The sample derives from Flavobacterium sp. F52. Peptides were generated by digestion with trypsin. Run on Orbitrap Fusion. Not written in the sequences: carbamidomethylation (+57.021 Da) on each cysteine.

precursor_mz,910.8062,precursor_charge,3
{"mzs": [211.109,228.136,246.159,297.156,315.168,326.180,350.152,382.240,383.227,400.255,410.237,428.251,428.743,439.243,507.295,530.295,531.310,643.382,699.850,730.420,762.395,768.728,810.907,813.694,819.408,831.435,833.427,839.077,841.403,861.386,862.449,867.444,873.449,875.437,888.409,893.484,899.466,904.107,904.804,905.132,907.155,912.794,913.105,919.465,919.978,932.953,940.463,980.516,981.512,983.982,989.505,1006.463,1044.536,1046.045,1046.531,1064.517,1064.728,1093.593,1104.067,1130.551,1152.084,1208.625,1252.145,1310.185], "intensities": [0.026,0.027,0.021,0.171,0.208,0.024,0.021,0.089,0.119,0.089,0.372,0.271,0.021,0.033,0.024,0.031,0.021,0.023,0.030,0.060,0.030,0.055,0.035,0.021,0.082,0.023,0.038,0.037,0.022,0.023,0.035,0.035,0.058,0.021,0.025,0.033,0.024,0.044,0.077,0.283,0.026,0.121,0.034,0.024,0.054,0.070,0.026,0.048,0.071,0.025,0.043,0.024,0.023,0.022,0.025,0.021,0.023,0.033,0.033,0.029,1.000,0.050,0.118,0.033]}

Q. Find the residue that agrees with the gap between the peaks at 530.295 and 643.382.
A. Subtraction gives 113.087, which matches the residue mass of leucine or isoleucine (L/I) (113.084).

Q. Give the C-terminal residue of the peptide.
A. That is arginine (R).

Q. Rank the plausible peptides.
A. INSIPDLIYDHNEILSYSIQNLR - 0.99

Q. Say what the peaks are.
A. 530.295: y4 | 643.382: y5 | 730.420: y6 | 893.484: y7 | 980.516: y8 | 1093.593: y9 | 932.953: y15^2+ | 989.505: y16^2+ | 1046.045: y17^2+ | 1152.084: y19^2+ | 1208.625: y20^2+ | 1252.145: y21^2+ | 228.136: b2 | 315.168: b3 | 428.251: b4 | 819.408: b14^2+ | 919.465: b16^2+ | 1044.536: b18^2+ | 211.109: b2-NH3 | 297.156: b3-H2O | 410.237: b4-H2O | 507.295: b5-H2O | 810.907: b14-NH3^2+ | 867.444: b15-NH3^2+ | 400.255: a4 | 904.804: precursor-H2O^3+ | 905.132: precursor-NH3^3+

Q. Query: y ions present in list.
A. y4, y5, y6, y7, y8, y9, y15, y16, y17, y19, y20 and y21.

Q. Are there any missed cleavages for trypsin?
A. The peptide contains none.

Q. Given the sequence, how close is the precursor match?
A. Using the theoretical m/z of 910.8081, one obtains an error of -2.1 ppm.